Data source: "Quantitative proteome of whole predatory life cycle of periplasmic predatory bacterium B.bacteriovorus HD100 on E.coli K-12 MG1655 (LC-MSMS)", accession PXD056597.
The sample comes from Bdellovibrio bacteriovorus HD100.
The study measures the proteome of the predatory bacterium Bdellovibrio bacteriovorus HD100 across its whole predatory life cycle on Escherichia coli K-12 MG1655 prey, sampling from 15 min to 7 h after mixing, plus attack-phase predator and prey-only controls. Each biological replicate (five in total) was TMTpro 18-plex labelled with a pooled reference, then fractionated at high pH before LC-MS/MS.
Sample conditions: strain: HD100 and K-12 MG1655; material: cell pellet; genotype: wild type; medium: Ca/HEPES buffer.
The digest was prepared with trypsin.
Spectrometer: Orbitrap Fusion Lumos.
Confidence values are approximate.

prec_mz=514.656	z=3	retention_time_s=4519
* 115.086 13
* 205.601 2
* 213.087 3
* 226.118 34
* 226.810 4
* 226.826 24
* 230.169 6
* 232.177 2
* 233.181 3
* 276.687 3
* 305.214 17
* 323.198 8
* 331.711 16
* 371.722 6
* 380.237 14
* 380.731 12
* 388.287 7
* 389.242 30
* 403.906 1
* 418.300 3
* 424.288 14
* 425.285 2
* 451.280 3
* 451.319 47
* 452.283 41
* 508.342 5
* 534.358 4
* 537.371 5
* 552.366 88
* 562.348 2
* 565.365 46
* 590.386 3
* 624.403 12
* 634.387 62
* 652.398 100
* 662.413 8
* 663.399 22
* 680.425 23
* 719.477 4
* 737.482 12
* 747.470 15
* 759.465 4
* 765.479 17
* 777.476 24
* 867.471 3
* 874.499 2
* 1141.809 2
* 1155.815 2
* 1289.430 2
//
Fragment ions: 451.319 (y1 +K[TMTpro]); 552.366 (y2 +T); 276.687 (y2²⁺); 680.425 (y3 +Q); 777.476 (y4 +P); 389.242 (y4²⁺); 452.283 (b1 +[TMTpro]-F); 565.365 (b2 +L); 652.398 (b3 +S); 765.479 (b4 +I); 534.358 (y2-H2O); 662.413 (y3-H2O); 663.399 (y3-NH3); 331.711 (y3-H2O²⁺); 759.465 (y4-H2O); 380.237 (y4-H2O²⁺); 380.731 (y4-NH3²⁺); 634.387 (b3-H2O); 747.470 (b4-H2O); 424.288 (a1); 537.371 (a2); 624.403 (a3); 737.482 (a4); 226.118 (internal PQ); 305.214 (tag ion)
ID: [TMTpro]-FLSIPQTK[TMTpro]
Chance of being right: 0.99
Lower-ranked matches: none found
Modifications: a TMTpro tag on the N-terminus and a TMTpro tag on K8
Formula: C60[13C]14H122N12[15N]4O18
Calculated mass: 1540.9474 Da
Intensity explained: 86%
Bond coverage: 7 of 7
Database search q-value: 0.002